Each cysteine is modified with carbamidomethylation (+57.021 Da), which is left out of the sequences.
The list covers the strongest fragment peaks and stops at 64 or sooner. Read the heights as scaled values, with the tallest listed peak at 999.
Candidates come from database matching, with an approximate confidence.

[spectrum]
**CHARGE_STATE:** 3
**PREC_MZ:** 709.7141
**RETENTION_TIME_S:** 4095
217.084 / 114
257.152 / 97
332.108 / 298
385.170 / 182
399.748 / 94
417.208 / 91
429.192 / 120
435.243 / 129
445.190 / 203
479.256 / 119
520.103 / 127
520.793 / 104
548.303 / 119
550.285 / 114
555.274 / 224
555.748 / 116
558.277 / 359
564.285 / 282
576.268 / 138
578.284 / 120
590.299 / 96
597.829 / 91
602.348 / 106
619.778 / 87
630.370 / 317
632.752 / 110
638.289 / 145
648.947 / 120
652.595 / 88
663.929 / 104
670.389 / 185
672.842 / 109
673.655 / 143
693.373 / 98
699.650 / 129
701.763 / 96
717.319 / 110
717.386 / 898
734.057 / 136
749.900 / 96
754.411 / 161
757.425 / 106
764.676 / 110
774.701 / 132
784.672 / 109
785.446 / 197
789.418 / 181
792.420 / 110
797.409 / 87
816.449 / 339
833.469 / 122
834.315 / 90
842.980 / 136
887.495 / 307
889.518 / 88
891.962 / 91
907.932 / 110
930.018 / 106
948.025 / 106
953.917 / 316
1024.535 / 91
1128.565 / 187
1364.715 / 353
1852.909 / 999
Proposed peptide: SEDIIGKPASELAVSNDLIR
Confidence in the match: 90%
Modified residues: none
Chemical formula: C91H155N25O33
Calculated mass: 2126.1219 Da
Intensity explained: 35%
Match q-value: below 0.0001
Protein: histidine kinase (SAMN05444388_11318, A0A1M5U682)
Residues whose order the peaks leave open: S1-E2, G6-E11, S15-R20
Assigned peaks: {"217.084": "b2", "332.108": "b3", "385.170": "int(PASE)", "435.243": "y8-H2O++", "445.190": "b4", "555.274": "b11-H2O++", "558.277": "b5", "564.285": "b11++", "717.386": "y6", "785.446": "y15++", "797.409": "b16-H2O++", "816.449": "y7", "833.469": "y16-NH3++", "887.495": "y8", "889.518": "y17-H2O++"}

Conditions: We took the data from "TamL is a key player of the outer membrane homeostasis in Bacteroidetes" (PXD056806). The sample was prepared from Flavobacterium johnsoniae. Conditions of this sample: medium: CYE medium. The peptides come from proteins digested with trypsin. What were the spectra measured on? timsTOF Pro.